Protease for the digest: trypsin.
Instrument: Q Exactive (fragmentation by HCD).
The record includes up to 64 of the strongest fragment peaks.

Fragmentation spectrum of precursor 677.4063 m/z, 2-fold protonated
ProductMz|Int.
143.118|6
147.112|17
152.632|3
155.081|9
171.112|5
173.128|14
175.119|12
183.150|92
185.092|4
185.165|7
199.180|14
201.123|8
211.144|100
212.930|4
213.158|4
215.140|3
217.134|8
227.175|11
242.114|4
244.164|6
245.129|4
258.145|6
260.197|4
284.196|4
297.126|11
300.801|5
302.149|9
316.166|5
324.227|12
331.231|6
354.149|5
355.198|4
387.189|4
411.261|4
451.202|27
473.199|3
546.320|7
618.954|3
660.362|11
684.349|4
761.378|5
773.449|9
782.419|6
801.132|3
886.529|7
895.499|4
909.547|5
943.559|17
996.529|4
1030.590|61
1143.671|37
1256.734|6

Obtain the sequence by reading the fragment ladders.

Converting the precursor at m/z 677.4063 (2+) to neutral mass gives 1352.798 Da.

From the C-terminus, the y series, with water plus one proton (19.018) as its origin:
y1 147.112: +128.094 = K
y2 260.197: +113.085 = L/I
y3 331.231: +71.034 = A
y5 546.320: +215.089 = tentatively N + T, or Q + S, order unknown
y6 660.362: +114.042 = N
y7 773.449: +113.087 = L/I
y8 886.529: +113.080 = L/I
y9 943.559: +57.030 = G
y10 1030.590: +87.031 = S
y11 1143.671: +113.081 = L/I
From the last y ion to the whole peptide (MH+): 210.13 = tentatively L/I + P, order unknown

Starting from a proton (1.007), the b series reads from the N-terminus:
b2 211.144: +210.137 = tentatively L/I + P, order unknown
b3 324.227: +113.083 = L/I
b4 411.261: +87.034 = S

Sequence with mass gaps: {210.137}LSGLLN{215.089}ALK. L = Leu or Ile.

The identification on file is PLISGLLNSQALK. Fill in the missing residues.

Gap 210.137 -> PL (210.137)
Gap 215.089 -> SQ (215.091)
The whole peptide comes to 1352.803 Da, against 1352.798 measured.

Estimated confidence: near certain, 99%
Peaks accounted for:
b(2) 211.144
a(2) 183.150
y(10) 1030.590
y(11) 1143.671
y(9) 943.559
y(1) 147.112
int(IS-CO) 173.128
int(LI-CO) 199.180
b(3) 324.227
y(6) 660.362
int(LI) 227.175
y(7) 773.449
int(IS) 201.123
y(8) 886.529
y(5) 546.320
y(12) 1256.734
y(3) 331.231
int(GL-CO) 143.118
int(ISG) 258.145
int(GL) 171.112
y(2) 260.197
int(GLL) 284.196
b(4) 411.261